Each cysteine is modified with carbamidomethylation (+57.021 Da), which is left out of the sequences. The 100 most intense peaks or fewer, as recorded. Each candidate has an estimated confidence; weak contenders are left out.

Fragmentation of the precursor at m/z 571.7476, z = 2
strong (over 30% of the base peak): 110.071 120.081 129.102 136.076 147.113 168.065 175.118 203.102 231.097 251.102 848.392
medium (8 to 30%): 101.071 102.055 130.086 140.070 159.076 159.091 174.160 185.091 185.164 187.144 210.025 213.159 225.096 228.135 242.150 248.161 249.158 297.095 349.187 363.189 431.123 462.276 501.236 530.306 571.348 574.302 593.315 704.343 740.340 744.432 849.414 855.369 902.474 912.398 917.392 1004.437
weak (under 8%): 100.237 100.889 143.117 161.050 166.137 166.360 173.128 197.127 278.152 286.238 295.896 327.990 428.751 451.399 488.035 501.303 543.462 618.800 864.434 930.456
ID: TEGDM[Oxidation]MLAMK
ID confidence: fairly high
Next best: TEGDMM[Oxidation]LAMK (very low)
PTMs: oxidation on M5; Elemental formula: C45H79N11O17S3; Theoretical neutral mass: 1141.4818 Da; Precursor mass error: -1.0 ppm; Matched intensity: 30%; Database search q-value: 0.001; Observed mass: 1141.481 Da; Residues whose order the peaks leave open: T1-E2
Identified fragments (first sequence): y1 147.113 | y2 278.152 | y3 349.187 | y4 462.276 | y5 593.315 | y6 740.340 | y7 855.369 | y8 912.398 | b2 231.097 | y1-H2O 129.102 | y1-NH3 130.086 | a2 203.102 | imm(E) 102.055

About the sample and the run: Proteins were proteolysed with trypsin. Data acquired on Q Exactive.